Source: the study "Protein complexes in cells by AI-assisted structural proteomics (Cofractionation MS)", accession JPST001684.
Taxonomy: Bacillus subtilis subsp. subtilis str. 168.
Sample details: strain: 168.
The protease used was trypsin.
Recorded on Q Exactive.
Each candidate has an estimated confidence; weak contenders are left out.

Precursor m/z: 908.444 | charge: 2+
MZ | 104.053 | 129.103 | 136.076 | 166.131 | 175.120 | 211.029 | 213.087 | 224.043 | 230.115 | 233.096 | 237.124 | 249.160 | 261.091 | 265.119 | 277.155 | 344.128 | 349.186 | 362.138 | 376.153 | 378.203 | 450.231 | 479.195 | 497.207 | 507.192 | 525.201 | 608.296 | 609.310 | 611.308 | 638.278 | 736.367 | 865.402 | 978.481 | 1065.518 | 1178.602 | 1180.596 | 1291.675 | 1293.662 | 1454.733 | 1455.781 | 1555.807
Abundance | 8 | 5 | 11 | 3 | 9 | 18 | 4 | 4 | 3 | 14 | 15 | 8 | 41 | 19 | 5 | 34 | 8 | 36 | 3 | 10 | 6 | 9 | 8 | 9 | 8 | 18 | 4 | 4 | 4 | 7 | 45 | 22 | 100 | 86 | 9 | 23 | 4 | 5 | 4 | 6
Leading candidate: unassigned